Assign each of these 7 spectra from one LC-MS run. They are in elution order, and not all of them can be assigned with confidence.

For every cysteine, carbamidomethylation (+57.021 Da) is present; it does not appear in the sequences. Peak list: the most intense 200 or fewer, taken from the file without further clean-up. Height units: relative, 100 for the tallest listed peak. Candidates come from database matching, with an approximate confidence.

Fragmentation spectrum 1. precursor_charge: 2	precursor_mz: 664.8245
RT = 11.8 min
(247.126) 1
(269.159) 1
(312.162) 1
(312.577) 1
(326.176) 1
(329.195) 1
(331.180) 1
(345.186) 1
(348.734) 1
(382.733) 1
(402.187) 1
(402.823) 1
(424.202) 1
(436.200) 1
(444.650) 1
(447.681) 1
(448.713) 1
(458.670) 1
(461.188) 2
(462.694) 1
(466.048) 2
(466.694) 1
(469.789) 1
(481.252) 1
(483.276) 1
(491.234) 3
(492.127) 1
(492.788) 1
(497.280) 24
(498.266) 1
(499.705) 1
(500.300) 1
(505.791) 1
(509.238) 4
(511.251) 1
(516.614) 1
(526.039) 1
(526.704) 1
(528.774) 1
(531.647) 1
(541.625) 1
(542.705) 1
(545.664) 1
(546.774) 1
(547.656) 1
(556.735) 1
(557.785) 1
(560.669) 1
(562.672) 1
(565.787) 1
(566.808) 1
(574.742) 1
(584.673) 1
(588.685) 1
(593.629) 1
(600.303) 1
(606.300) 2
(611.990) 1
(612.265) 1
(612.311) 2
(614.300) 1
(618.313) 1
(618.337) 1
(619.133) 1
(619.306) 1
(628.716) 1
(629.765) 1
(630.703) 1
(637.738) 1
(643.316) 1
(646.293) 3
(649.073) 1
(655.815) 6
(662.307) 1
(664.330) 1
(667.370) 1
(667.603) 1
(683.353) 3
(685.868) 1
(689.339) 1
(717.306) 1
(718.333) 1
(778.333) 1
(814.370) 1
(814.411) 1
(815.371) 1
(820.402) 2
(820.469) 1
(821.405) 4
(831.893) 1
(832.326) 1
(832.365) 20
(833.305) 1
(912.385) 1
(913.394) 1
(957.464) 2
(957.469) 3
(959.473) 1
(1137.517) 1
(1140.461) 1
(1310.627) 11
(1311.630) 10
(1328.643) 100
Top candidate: TNGVHHADPAPGR (confidence 0.99)
Mods: none
Matched peaks: 329.195 y3; 497.280 y5; 612.311 y6; 683.353 y7; 820.402 y8; 957.464 y9; 528.774 y10++; 614.300 y12++; 509.238 b5; 646.293 b6; 832.365 b8; 312.162 y3-NH3; 402.187 y8-NH3++; 491.234 b5-H2O; 814.370 b8-H2O; 912.385 b9-NH3; 1137.517 b12-NH3; 481.252 a5; 618.313 a6; 655.815 precursor-H2O++; 1328.643 precursor; 461.188 int. HHAD

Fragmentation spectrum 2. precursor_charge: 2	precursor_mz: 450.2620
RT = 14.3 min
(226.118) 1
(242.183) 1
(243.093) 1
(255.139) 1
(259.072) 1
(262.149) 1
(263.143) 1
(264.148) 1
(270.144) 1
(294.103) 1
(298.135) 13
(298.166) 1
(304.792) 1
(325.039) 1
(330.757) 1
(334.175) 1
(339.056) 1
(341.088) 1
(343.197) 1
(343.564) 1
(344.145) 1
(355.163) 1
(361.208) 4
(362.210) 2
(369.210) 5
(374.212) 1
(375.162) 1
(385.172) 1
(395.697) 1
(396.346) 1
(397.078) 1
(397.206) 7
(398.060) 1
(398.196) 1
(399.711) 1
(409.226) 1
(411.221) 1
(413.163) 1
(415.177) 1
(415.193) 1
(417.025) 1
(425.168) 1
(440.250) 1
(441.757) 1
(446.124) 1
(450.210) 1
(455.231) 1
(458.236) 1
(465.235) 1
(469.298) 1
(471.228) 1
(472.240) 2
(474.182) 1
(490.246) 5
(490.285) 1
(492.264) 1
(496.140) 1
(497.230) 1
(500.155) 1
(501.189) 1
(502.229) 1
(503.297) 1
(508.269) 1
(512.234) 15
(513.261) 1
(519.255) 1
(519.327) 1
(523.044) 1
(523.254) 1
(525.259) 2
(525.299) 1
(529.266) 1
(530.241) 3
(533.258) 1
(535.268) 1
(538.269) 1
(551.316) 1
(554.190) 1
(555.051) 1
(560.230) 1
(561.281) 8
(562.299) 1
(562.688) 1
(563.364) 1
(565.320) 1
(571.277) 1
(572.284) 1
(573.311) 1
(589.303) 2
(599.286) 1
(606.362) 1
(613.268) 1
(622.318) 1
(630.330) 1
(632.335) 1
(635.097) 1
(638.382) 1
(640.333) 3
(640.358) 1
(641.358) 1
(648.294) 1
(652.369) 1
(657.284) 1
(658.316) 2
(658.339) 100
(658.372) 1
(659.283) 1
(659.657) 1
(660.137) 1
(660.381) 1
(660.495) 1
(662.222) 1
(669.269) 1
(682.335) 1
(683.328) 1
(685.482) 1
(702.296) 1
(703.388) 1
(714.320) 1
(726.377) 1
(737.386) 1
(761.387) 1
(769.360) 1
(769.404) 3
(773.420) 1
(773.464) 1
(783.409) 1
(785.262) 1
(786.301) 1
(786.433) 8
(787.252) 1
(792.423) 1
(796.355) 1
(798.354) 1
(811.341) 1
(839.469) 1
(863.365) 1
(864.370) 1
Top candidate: IKPAEVDK (confidence 0.99)
Mods: none
Matched peaks: 361.208 y3; 490.246 y4; 561.281 y5; 658.339 y6; 786.433 y7; 242.183 b2; 638.382 b6; 343.197 y3-H2O; 472.240 y4-H2O; 640.333 y6-H2O; 769.404 y7-NH3; 441.757 precursor-NH3++; 344.145 int. EVD; 397.206 int. PAEV; 512.234 int. PAEVD; 362.210 y3 isotope

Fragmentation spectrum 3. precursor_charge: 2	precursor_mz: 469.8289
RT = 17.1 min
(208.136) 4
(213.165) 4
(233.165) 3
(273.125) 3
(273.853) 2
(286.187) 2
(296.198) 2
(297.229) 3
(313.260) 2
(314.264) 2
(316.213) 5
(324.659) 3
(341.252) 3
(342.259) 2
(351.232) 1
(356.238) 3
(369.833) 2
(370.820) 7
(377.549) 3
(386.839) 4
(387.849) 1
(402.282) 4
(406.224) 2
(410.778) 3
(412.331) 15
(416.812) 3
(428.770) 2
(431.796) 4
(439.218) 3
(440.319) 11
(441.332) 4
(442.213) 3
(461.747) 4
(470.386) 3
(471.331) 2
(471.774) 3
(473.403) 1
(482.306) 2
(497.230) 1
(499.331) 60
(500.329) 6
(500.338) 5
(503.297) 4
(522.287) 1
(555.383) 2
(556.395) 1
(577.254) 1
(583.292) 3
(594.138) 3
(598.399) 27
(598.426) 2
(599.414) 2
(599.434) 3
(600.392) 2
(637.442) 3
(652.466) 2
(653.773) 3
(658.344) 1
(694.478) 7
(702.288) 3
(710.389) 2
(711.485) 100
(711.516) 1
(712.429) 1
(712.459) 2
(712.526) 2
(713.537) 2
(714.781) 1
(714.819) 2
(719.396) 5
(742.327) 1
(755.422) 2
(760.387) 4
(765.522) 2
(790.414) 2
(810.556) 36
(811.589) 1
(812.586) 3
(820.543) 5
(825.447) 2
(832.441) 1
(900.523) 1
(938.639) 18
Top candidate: KVLVPVKR (confidence 0.99)
Mods: none
Matched peaks: 402.282 y3; 499.331 y4; 598.399 y5; 711.485 y6; 356.238 y6++; 810.556 y7; 341.252 b3; 440.319 b4; 286.187 y2-NH3; 482.306 y4-NH3; 313.260 a3; 938.639 precursor; 500.338 y4 isotope

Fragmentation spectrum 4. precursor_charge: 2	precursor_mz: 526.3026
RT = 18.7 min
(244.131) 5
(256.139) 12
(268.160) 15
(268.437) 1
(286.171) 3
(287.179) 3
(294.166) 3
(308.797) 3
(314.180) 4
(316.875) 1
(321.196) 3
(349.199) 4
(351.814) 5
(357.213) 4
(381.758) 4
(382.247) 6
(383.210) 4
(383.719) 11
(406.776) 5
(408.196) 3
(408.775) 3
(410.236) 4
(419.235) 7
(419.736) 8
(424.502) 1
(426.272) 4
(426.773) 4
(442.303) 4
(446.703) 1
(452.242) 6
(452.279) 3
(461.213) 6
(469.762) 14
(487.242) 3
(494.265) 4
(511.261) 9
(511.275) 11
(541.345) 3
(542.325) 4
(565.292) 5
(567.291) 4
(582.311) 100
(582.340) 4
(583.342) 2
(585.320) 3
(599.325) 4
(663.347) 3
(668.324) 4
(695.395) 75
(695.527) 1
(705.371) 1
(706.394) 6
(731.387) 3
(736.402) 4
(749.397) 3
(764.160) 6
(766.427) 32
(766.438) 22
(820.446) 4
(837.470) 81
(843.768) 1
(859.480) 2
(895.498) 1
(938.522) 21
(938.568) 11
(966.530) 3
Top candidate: LTAAIAQAHR (confidence 0.99)
Mods: none
Matched peaks: 383.210 y3; 511.275 y4; 582.311 y5; 695.395 y6; 766.427 y7; 383.719 y7++; 837.470 y8; 419.235 y8++; 938.522 y9; 469.762 y9++; 286.171 b3; 357.213 b4; 541.345 b6; 294.166 y2-H2O; 565.292 y5-NH3; 749.397 y7-NH3; 820.446 y8-NH3; 452.279 b5-H2O; 859.480 b9-H2O; 244.131 int. TAA; 408.196 int. AQAH

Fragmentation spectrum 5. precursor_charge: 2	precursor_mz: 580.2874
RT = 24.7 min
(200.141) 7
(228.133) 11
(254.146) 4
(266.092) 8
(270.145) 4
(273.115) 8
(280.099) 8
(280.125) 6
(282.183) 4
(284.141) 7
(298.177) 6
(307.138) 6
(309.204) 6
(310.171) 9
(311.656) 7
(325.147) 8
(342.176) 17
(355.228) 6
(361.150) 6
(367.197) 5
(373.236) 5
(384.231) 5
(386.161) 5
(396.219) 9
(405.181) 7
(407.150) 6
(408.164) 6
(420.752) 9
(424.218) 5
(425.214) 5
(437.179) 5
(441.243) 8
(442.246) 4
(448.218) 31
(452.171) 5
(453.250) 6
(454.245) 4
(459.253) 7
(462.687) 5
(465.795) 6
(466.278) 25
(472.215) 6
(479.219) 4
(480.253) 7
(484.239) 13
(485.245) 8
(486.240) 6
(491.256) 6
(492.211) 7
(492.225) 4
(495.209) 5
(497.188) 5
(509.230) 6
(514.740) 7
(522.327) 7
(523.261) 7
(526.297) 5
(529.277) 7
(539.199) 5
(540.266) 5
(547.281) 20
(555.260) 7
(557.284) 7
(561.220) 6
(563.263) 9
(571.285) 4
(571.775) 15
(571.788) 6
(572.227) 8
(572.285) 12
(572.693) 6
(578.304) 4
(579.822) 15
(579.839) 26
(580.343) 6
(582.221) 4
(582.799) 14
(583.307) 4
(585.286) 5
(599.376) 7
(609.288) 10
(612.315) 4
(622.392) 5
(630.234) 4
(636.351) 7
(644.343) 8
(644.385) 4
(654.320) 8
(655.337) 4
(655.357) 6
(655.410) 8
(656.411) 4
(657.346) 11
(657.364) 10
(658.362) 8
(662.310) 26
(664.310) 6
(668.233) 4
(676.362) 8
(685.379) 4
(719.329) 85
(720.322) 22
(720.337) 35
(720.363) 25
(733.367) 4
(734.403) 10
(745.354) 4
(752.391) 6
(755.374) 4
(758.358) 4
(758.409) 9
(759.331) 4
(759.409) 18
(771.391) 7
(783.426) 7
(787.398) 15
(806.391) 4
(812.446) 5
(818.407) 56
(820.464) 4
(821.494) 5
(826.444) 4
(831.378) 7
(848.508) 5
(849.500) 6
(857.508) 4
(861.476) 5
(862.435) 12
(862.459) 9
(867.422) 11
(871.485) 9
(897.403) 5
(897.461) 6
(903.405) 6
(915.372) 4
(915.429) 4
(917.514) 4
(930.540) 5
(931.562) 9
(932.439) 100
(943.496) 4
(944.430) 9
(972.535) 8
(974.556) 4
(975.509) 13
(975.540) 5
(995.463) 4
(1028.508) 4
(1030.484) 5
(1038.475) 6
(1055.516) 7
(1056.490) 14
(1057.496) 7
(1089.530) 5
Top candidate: NLNVGDVTGDR (confidence 0.99)
Mods: none
Matched peaks: 448.218 y4; 547.281 y5; 662.310 y6; 719.329 y7; 818.407 y8; 932.439 y9; 523.261 y10++; 228.133 b2; 342.176 b3; 441.243 b4; 273.115 y2-NH3; 529.277 y5-H2O; 1028.508 y10-NH3; 325.147 b3-NH3; 424.218 b4-NH3; 480.253 b5-H2O; 200.141 a2; 571.285 precursor-H2O++; 571.775 precursor-NH3++; 442.246 b4 isotope; 571.788 precursor-H2O++ isotope; 720.337 y7 isotope

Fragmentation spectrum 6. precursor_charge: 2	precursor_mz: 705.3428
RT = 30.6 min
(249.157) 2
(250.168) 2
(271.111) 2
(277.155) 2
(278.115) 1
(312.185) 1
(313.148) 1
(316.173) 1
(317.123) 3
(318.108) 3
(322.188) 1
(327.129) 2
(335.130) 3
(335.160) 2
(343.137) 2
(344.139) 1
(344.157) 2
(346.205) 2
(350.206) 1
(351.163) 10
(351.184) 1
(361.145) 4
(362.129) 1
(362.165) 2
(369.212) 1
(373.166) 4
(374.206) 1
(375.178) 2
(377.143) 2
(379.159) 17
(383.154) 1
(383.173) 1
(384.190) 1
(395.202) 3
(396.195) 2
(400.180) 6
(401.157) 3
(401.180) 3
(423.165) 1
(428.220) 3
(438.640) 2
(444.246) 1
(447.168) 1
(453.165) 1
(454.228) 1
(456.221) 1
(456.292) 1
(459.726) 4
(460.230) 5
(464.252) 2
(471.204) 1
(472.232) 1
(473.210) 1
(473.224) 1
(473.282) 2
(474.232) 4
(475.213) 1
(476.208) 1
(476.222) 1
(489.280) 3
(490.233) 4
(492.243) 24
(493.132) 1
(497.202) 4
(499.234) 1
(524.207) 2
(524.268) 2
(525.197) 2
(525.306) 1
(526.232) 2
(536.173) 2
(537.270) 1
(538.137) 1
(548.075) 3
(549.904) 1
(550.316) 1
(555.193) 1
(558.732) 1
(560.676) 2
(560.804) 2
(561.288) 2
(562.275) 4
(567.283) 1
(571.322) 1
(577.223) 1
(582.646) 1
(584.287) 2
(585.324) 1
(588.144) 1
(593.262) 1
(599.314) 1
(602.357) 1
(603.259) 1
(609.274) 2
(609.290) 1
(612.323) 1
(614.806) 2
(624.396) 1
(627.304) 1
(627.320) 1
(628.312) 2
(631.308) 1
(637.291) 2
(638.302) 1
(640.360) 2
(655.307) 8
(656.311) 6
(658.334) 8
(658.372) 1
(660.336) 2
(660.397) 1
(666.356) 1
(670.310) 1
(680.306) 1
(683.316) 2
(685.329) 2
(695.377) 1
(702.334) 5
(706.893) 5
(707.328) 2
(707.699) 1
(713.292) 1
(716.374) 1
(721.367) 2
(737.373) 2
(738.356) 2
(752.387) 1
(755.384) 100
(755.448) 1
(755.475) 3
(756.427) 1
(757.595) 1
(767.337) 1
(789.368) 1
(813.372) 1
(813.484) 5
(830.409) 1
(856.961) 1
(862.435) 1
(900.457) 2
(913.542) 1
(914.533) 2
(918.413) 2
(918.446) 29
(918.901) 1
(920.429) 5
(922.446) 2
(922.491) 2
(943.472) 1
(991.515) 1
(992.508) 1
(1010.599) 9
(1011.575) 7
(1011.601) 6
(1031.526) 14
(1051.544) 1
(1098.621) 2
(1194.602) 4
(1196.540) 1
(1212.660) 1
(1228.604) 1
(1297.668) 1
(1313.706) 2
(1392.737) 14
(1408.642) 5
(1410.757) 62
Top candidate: NTYIYPPAPSMR (confidence 0.99)
Mods: none
Matched peaks: 658.334 y6; 755.384 y7; 918.446 y8; 459.726 y8++; 1031.526 y9; 1194.602 y10; 379.159 b3; 492.243 b4; 655.307 b5; 375.178 y3-H2O; 472.232 y4-H2O; 473.210 y4-NH3; 737.373 y7-H2O; 738.356 y7-NH3; 361.145 b3-H2O; 362.129 b3-NH3; 474.232 b4-H2O; 475.213 b4-NH3; 637.291 b5-H2O; 351.163 a3; 464.252 a4; 249.157 int. YI-CO; 277.155 int. YI; 374.206 int. IYP; 537.270 int. YIYP; 656.311 b5 isotope

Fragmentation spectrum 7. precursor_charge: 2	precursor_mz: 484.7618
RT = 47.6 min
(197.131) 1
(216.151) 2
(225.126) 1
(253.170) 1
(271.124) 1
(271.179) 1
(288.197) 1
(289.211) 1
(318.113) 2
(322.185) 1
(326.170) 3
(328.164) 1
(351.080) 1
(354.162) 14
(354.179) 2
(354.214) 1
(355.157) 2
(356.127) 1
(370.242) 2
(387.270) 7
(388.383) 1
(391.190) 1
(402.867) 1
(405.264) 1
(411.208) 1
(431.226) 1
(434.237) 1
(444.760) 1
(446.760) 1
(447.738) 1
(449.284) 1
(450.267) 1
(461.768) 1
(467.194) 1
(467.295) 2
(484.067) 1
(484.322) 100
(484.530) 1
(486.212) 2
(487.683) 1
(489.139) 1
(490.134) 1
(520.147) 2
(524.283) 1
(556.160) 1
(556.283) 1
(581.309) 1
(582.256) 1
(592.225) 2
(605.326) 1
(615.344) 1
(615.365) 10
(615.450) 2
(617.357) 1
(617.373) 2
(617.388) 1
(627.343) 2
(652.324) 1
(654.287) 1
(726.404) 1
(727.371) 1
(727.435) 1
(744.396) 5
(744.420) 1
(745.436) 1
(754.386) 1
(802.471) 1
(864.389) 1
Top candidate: [Gln->pyro-Glu]-QLEMPVIR (confidence 0.80)
Matched peaks: 288.197 y2; 387.270 y3; 615.365 y5; 744.396 y6; 225.126 b2; 354.162 b3; 582.256 b5; 271.179 y2-NH3; 370.242 y3-NH3; 467.295 y4-NH3; 726.404 y6-H2O; 727.371 y6-NH3; 467.194 b4-H2O; 197.131 a2; 326.170 a3

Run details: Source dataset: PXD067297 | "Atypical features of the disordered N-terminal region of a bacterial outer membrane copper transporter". The sample was prepared from Caulobacter vibrioides NA1000. Enzymatic digestion was performed using trypsin. The instrument in this experiment was timsTOF Pro.